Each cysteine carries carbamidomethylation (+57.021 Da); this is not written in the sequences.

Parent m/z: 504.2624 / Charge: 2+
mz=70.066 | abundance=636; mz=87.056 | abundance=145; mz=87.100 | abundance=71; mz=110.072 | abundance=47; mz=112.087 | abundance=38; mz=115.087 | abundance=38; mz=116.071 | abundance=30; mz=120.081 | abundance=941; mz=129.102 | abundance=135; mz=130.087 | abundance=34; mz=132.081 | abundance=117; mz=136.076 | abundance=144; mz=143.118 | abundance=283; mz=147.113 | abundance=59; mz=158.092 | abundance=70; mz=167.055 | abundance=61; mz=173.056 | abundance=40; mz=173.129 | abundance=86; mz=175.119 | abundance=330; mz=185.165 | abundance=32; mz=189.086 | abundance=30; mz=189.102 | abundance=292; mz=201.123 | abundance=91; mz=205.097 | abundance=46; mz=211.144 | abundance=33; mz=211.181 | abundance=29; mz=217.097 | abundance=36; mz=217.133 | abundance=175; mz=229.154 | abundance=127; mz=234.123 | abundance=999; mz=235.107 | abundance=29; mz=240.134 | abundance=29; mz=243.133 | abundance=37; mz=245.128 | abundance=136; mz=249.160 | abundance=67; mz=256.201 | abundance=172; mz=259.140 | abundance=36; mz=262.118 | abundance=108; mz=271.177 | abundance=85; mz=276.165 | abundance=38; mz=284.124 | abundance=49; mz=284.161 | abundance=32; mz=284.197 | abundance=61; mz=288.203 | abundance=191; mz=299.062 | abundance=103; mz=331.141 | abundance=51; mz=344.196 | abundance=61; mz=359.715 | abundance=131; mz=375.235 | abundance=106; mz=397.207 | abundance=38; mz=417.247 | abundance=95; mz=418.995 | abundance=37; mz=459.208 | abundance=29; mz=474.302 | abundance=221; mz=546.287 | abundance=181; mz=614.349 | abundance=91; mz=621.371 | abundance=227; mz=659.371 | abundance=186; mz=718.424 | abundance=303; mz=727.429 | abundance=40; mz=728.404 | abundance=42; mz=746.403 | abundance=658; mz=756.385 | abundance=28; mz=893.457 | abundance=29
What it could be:
1) NFSLEVNGK - 0.99
Modified residues: none; Chemical formula: C44H70N12O15; Calculated monoisotopic mass: 1006.5084 Da; Error: +1.9 ppm; Share of listed intensity explained: 40%; Backbone bonds with an ion: 5 of 8; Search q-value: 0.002; From protein: Neprilysin (Mme, Q61391); Protein's organism: Mus musculus; Observed mass: 1006.510 Da
Peaks accounted for: 87.056 [a1] | 120.081 [F immonium] | 129.102 [y1-H2O] | 130.087 [y1-NH3] | 147.113 [y1] | 234.123 [a2] | 262.118 [b2] | 331.141 [b3-H2O] | 417.247 [y4] | 546.287 [y5] | 659.371 [y6] | 746.403 [y7]

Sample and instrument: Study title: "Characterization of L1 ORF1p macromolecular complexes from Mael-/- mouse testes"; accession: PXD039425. Sampled organism(s): Mus musculus. Sample details: strain: C57BL/6; material: testis extract; genotype: Mael knockout; time: 3 months of age; treatment: anti-ORF1p immunoprecipitation; rnase treatment: RNase A, T1 and I. The enzyme used for digestion was trypsin. Acquired on Q Exactive with HCD.